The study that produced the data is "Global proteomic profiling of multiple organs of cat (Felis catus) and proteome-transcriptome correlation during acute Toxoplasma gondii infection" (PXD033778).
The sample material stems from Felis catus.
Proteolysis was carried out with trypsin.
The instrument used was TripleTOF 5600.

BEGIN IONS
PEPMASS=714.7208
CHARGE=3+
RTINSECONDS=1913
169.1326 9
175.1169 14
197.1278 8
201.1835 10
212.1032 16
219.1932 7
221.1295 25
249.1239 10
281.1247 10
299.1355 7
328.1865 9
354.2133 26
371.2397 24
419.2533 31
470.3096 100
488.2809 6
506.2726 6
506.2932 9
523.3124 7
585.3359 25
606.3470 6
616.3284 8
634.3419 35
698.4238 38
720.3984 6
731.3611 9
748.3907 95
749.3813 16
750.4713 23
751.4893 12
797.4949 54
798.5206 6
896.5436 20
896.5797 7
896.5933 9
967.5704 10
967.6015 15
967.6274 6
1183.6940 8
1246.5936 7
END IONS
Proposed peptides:
1) (itraq8)-NSQNPNSEAVVLDVPVR [very high]
Mods: an iTRAQ 8-plex tag on the N-terminus
Monoisotopic mass: 2141.1383 Da
Mass error: +1.0 ppm
Intensity explained: 79%
Source protein: Integrin subunit alpha 2b (ITGA2B, A0ABI7ZM89)
Taxon: Felis catus
Stretches of unproven order: P5-E8, P15-V16
What each peak is:
169.1326: int(VP-CO)
175.1169: y1
197.1278: int(VP)
212.1032: int(NP)
281.1247: int(PNS-H2O)
299.1355: int(PNS)
328.1865: int(VLD)
354.2133: y3-NH3
371.2397: y3
419.2533: b1
470.3096: y4
488.2809: b2-H2O
506.2932: b2
585.3359: y5
606.3470: a3
616.3284: b3-H2O
634.3419: b3
698.4238: y6
720.3984: a4
731.3611: b4-NH3
748.3907: b4
797.4949: y7
896.5436: y8
967.6015: y9
1246.5936: b9